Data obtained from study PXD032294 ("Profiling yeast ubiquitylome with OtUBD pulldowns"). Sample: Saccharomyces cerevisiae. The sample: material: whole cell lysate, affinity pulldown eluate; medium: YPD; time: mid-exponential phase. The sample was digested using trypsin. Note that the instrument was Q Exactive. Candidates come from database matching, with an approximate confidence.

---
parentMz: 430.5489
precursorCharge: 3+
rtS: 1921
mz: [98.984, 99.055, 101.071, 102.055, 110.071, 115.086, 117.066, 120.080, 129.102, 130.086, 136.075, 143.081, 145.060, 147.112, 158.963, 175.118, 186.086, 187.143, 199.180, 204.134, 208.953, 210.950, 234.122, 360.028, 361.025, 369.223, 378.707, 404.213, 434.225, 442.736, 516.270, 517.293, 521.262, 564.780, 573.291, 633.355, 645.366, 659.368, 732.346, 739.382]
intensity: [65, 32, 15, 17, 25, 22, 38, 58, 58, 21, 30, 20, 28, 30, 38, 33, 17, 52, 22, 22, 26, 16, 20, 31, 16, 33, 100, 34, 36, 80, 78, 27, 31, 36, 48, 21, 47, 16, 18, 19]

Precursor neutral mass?
1288.625 Da, calculated as (m/z − 1.00728) × 3.

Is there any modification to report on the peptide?
No, nothing to report.

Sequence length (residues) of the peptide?
Length: 12 residues.

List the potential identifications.
GSNFQGSSRPPR
Confidence: very high, 99%

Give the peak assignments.
175.118: y(1) +R, 369.223: y(3) +PP, 378.707: y(7)(2+), 442.736: y(8)(2+) +Q, 516.270: y(9)(2+) +F, 573.291: y(10)(2+) +N, 145.060: b(2) +GS, 739.382: y(7)-NH3, 434.225: y(8)-NH3(2+), 564.780: y(10)-NH3(2+), 117.066: a(2), 186.086: int(QG), 101.071: imm(Q), 120.080: imm(F)

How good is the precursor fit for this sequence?
The calculated m/z equals 430.5497; accordingly, the error equals -1.8 ppm.

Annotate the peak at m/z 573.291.
The ion at m/z 573.291 is y(10)(2+), corresponding to the last 10 residues (NFQGSSRPPR), charge 2+.

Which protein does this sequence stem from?
Eukaryotic translation initiation factor 4B (TIF3, P34167), residues 241 to 252.